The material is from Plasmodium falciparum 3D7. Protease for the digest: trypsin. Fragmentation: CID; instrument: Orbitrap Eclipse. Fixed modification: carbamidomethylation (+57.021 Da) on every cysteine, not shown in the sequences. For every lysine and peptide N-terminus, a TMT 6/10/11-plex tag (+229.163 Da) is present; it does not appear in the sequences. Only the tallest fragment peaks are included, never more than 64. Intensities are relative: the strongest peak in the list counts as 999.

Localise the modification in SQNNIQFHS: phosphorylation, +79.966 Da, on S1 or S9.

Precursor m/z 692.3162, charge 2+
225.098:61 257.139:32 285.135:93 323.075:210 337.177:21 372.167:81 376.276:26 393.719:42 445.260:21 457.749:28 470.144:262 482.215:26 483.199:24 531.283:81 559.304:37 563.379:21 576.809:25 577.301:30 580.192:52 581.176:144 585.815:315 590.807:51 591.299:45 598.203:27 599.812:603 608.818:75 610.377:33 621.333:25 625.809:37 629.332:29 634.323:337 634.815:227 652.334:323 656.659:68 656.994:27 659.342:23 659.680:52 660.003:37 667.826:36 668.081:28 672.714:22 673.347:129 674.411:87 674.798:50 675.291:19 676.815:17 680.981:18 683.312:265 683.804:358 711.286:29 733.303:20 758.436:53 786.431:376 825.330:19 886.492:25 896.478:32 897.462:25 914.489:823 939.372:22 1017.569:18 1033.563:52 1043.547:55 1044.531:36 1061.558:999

Supporting ion data: b8(2+) at 599.812, b6 at 914.489 and b7 at 1061.558. Fit: S9, not S1. SQNNIQFHS[+79.9663], modified at S9.

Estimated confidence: firm, 99%
Ion assignments:
y2-98	225.10
internal-FH-28	257.14
internal-FH	285.14
y2	323.08
y3-98	372.17
b2	445.26
y3	470.14
b3	559.30
y4-18	580.19
y4-17	581.18
b8-18(2+)	590.81
b8-17(2+)	591.30
y4	598.20
b8(2+)	599.81
b4	673.35
prec-18(2+)	683.31
prec-17(2+)	683.80
y5	711.29
a5	758.44
b5	786.43
y6	825.33
a6	886.49
b6-18	896.48
b6-17	897.46
b6	914.49
y7	939.37
a7	1033.56
b7-18	1043.55
b7-17	1044.53
b7	1061.56